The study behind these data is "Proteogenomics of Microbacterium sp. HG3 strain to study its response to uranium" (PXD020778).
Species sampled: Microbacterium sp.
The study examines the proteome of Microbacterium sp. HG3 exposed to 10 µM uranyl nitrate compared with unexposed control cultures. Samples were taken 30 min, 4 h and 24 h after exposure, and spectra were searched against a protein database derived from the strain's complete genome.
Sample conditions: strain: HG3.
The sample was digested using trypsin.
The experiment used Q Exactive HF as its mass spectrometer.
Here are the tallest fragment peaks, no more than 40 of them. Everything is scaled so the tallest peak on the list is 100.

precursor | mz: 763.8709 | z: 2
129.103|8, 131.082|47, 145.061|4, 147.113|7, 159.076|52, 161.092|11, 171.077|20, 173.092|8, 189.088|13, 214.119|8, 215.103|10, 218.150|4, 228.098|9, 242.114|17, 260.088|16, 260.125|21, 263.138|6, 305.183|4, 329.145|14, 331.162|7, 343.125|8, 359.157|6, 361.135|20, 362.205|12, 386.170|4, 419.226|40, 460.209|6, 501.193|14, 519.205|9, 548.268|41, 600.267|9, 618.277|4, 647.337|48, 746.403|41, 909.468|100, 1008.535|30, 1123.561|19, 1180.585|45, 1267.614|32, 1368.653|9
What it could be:
1. SATSGDVYVVEGGSAK: almost certain
Mods: none
Elemental formula: C64H103N17O26
Mass error: +0.8 ppm
Bonds covered: 14 of 15
Measured neutral mass: 1525.727 Da
Stretches of unproven order: S1-A2
What each peak is:
129.103|8 = y1-H2O, 131.082|47 = a2, 145.061|4 = int(SG), 147.113|7 = y1, 159.076|52 = b2, 161.092|11 = int(TS-CO), 171.077|20 = int(TS-H2O), 173.092|8 = int(AT), 189.088|13 = int(TS), 214.119|8 = ?, 215.103|10 = int(DV), 218.150|4 = y2, 228.098|9 = ?, 242.114|17 = b3-H2O, 260.088|16 = int(SGD), 260.125|21 = b3, 263.138|6 = int(VY), 305.183|4 = y3, 329.145|14 = b4-H2O, 331.162|7 = ?, 343.125|8 = ?, 359.157|6 = int(SGDV), 361.135|20 = int(TSGD), 362.205|12 = y4, 386.170|4 = b5-H2O, 419.226|40 = y5, 460.209|6 = ?, 501.193|14 = b6-H2O, 519.205|9 = b6, 548.268|41 = y6, 600.267|9 = b7-H2O, 618.277|4 = b7, 647.337|48 = y7, 746.403|41 = y8, 909.468|100 = y9, 1008.535|30 = y10, 1123.561|19 = y11, 1180.585|45 = y12, 1267.614|32 = y13, 1368.653|9 = y14